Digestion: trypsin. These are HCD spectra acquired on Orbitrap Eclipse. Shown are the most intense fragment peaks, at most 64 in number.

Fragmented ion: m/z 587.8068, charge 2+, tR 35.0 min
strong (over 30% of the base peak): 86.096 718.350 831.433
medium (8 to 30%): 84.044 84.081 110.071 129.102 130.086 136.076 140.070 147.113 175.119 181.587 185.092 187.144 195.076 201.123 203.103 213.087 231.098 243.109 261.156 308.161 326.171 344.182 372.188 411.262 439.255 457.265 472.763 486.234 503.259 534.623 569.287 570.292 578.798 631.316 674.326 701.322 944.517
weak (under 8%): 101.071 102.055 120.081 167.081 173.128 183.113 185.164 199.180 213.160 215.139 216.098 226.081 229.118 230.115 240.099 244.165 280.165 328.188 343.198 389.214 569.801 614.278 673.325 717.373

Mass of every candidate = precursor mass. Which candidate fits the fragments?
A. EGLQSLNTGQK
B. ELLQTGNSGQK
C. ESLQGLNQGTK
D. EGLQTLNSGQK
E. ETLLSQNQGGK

The answer is E.

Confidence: almost certain, 99%
Matched peaks: 84.044 [immonium E-H2O]; 84.081 [immonium K-NH3]; 86.096 [immonium L/I]; 101.071 [immonium Q]; 102.055 [a1]; 129.102 [y1-H2O]; 130.086 [y1-NH3]; 147.113 [y1]; 173.128 [int(LS-CO)]; 183.113 [int(LS-H2O)]; 187.144 [int(TL-CO)]; 201.123 [int(LS)]; 203.103 [a2]; 213.087 [b2-H2O]; 215.139 [int(TL)]; 216.098 [int(SQ)]; 231.098 [b2]; 243.109 [int(QN)]; 261.156 [y3]; 326.171 [b3-H2O]; 344.182 [b3]; 372.188 [y4-NH3]; 389.214 [y4]; 439.255 [b4-H2O]; 457.265 [b4]; 472.763 [y9²⁺]; 486.234 [y5-NH3]; 503.259 [y5]; 578.798 [prec-H2O²⁺]; 631.316 [y6]; 701.322 [y7-NH3]; 718.350 [y7]; 831.433 [y8]; 944.517 [y9]